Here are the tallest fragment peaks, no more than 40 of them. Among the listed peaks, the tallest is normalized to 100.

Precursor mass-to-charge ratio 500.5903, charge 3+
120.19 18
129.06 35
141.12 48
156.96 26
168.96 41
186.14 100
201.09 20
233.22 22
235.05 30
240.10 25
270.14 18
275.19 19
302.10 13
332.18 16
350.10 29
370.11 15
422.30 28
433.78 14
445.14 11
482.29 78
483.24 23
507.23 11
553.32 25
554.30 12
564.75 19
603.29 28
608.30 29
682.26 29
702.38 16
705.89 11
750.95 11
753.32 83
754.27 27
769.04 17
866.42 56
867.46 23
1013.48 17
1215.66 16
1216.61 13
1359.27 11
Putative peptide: ANVSDFLAEMFKK
Probability: 99%
Elemental formula: C68H106N16O20S
Calculated monoisotopic mass: 1498.7490 Da
Precursor error: +0.0 ppm
Intensity explained: 58%
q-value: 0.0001
Measured neutral mass: 1498.749 Da
Annotated peaks: 120.19 = imm(F), 129.06 = y1-H2O, 168.96 = b2-NH3, 186.14 = b2, 275.19 = y2, 422.30 = y3, 433.78 = y7^2, 507.23 = y8^2, 553.32 = y4, 554.30 = y4 13C, 564.75 = y9^2, 608.30 = y10^2, 682.26 = y5, 705.89 = y12-H2O^2, 753.32 = y6, 754.27 = y6 13C, 866.42 = y7, 867.46 = y7 13C, 1013.48 = y8, 1215.66 = y10, 1216.61 = y10 13C

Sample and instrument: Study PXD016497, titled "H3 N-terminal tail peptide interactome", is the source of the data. The sample was taken from Xenopus laevis. Recorded for this sample: material: egg extract; extract: biotinylated H3.3 N-terminal tail peptide pull-down, streptavidin beads. Peptides were generated by digestion with trypsin. Acquisition details: instrument Orbitrap Fusion, fragmentation HCD. Expect fragment mass errors of up to 0.5 m/z.